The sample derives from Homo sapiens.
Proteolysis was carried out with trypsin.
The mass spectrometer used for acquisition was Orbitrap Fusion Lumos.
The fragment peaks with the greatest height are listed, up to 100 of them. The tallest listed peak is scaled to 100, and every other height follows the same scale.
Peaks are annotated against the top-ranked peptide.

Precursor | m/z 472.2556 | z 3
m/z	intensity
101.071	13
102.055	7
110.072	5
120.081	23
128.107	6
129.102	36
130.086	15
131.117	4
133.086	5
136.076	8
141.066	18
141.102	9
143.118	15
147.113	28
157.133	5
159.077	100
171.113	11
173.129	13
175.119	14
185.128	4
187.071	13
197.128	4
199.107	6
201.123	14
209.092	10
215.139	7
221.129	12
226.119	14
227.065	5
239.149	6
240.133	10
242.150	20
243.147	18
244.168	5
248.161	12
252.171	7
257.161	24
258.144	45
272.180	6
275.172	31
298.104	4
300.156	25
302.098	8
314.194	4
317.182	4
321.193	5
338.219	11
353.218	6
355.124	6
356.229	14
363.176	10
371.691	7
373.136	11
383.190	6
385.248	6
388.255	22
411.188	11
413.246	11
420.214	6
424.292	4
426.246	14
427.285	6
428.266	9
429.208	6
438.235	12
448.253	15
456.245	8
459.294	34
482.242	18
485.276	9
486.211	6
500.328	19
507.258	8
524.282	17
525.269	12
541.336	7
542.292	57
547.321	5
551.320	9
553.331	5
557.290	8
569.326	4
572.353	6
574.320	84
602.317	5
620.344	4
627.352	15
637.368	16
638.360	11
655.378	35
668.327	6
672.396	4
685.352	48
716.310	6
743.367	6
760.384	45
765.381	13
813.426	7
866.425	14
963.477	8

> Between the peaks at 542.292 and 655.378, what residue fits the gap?
The spacing of 113.086 matches leucine or isoleucine (L/I), whose residue mass is 113.084.

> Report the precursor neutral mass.
The m/z less the proton mass (1.00728), all multiplied by 3, is 1413.745 Da.

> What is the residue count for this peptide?
Residue count: 12.

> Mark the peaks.
y5 (574.320), b5 (542.292), y6 (760.384), y2-NH3 (258.144), y1-H2O (129.102), b6 (655.378), y4 (459.294), y2 (275.172), y1 (147.113), int(LEG) (300.156), y2-H2O (257.161), y3 (388.255), b2 (243.147), b5-H2O (524.282), b6-H2O (637.368), y1-NH3 (130.086), b3 (356.229), b2-NH3 (226.119), imm(Q) (101.071), b5-NH3 (525.269), b3-H2O (338.219), int(E[Carbamidomethyl]DA) (373.136), b4 (485.276), y5-NH3 (557.290), imm(E) (102.055), y6-H2O++ (371.691), int(E[Carbamidomethyl]DA-H2O) (355.124)

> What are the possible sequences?
* NKLEGLE[Carbamidomethyl]DALQK (very likely)

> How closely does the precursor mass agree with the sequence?
Theoretical m/z 472.2561; mass error -1.0 ppm.

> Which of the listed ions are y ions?
y1, y2, y3, y4, y5 and y6.

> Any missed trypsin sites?
1 missed: after K2.